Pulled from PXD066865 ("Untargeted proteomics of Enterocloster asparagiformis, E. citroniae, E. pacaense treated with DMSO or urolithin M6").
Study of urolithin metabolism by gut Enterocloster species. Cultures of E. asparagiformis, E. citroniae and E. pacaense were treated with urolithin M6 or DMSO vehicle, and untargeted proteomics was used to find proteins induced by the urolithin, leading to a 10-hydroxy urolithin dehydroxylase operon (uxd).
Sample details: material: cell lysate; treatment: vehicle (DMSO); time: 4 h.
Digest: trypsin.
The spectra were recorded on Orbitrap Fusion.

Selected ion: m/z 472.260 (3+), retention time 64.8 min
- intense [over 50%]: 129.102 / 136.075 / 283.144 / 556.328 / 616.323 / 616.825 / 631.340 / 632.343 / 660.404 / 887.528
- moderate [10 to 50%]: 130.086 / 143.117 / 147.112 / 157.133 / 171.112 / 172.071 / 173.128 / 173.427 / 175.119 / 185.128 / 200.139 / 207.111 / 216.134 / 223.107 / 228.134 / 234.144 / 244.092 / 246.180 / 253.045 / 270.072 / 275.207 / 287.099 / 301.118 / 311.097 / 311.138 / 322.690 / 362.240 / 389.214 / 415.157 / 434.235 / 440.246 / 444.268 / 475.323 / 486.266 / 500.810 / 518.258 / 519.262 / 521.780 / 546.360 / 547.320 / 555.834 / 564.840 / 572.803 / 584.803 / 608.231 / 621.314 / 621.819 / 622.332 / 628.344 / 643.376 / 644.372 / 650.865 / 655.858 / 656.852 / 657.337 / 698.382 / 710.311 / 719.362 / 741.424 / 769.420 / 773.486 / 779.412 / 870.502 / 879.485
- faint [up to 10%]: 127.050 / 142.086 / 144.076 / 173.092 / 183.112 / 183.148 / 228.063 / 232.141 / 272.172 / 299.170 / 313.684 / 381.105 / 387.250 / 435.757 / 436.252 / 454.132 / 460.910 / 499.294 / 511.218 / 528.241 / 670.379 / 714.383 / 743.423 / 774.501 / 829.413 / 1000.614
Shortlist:
- NGDQININALSKK (near certain)
Modified residues: none; Chemical formula: C59H103N19O21; Monoisotopic mass: 1413.7576 Da; Matched intensity: 31%; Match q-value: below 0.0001; Protein match: Ferrous iron transport protein B (feoB, A0A3E2VMJ9)
Ions assigned: 129.102 (y1-H2O+); 130.086 (y1-NH3+); 144.076 (a2+); 147.112 (y1+); 172.071 (b2+); 270.072 (b3-NH3+); 275.207 (y2+); 287.099 (b3+); 299.170 (int INA); 362.240 (y3+); 387.250 (y7++); 415.157 (b4+); 435.757 (y8-NH3++); 444.268 (y8++); 475.323 (y4+); 500.810 (y9++); 511.218 (b5-NH3+); 528.241 (b5+); 546.360 (y5+); 555.834 (y10-H2O++); 556.328 (y10-NH3++); 564.840 (y10++); 643.376 (y6-NH3+); 650.865 (y12++); 660.404 (y6+); 773.486 (y7+); 870.502 (y8-NH3+); 887.528 (y8+); 1000.614 (y9+)